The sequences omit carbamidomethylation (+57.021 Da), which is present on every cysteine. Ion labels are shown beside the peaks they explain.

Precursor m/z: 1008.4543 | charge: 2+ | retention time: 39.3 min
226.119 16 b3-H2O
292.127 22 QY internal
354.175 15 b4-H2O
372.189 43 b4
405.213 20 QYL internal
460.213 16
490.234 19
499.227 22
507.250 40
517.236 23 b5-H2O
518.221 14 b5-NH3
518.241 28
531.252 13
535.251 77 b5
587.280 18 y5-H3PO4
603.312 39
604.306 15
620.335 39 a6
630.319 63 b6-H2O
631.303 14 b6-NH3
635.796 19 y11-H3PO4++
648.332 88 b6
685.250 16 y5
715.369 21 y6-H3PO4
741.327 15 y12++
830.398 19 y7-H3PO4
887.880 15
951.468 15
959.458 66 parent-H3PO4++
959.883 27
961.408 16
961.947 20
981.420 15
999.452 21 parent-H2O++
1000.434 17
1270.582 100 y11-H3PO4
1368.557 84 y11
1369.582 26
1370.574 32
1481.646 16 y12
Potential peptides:
* GSVQYLPDLDDKNS[+79.9663]QEK: 0.90
Formula: C82H131N22O35P
Precursor error: +2.8 ppm
Explained intensity: 69%
Cleavages seen: 4 of 16
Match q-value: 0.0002
Measured neutral mass: 2014.894 Da
Order not shown by the fragments: G1-Q4, P7-K12, N13-K17

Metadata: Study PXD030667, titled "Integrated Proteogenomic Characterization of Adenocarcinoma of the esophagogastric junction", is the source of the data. Biological source: Homo sapiens. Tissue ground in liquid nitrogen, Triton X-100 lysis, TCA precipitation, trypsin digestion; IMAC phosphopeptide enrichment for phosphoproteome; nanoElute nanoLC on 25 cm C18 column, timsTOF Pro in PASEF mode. Digestion enzyme: trypsin.